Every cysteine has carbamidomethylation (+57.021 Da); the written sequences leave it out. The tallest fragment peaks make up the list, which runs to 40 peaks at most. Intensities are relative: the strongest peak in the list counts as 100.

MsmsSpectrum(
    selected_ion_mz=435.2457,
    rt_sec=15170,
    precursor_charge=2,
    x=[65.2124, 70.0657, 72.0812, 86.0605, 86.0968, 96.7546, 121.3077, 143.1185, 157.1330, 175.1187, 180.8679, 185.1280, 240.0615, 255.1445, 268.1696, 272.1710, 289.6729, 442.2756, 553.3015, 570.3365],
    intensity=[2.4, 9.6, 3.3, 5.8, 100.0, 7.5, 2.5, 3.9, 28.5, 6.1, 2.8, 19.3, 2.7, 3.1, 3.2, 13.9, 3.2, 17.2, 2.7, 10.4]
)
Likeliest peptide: LADQGIPR
P(correct): 0.99
PTMs: none; Chemical formula: C37H64N12O12; Theoretical neutral mass: 868.4767 Da; Precursor mass error: +0.2 ppm; Matched intensity: 84%; Bond coverage: 5 of 7; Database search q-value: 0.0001; Protein: FERM domain-containing protein (TRIADDRAFT_29123, B3S533); Protein positions: 43-50; Measured neutral mass: 868.477 Da; Order not fixed by the main ion series: L1-A2, G5-I6
Fragment matches: 86.0968 imm. L/I; 157.1330 a2; 185.1280 b2; 442.2756 y4; 272.1710 y2; 570.3365 y5; 70.0657 imm. P; 175.1187 y1; 255.1445 y2-NH3

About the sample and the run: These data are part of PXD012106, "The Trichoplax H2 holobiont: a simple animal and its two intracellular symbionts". The biological source of the sample is Trichoplax sp. H2. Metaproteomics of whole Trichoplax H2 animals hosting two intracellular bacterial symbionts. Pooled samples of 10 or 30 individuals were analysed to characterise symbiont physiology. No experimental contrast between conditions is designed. Recorded for this sample: material: whole animals. Peptides were produced with trypsin as the protease. Fragment spectra were generated by HCD and measured on Q Exactive.